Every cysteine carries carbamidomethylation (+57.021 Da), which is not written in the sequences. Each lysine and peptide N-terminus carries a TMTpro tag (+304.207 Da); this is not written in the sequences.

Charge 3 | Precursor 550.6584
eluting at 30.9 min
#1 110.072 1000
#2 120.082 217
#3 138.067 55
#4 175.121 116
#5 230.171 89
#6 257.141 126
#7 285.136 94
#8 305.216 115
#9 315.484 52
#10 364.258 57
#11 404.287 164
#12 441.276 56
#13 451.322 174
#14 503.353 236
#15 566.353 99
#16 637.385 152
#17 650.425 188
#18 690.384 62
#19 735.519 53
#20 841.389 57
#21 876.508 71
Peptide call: VVFPEHADK
P(correct): 99%
Lower-ranked matches: -
Modifications: only the fixed ones; Calculated mass: 1648.9434 Da; Error: +6.0 ppm; Matched intensity: 75%; Bond coverage: 7 of 8; Species: Mus musculus; Measured neutral mass: 1648.953 Da; Order taken from the database: P4-E5
Labelled peaks: 110.072 -> immonium H | 503.353 -> b2 | 120.082 -> immonium F | 650.425 -> b3 | 451.322 -> y1 | 404.287 -> b1 | 637.385 -> y3 | 305.216 -> tag ion | 566.353 -> y2 | 876.508 -> b5

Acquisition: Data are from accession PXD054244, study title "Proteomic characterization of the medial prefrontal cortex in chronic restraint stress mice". Taxon: Mus musculus. Sample details: material: medial prefrontal cortex. Enzymatic digestion was performed using trypsin. Instrument | Orbitrap Fusion Lumos.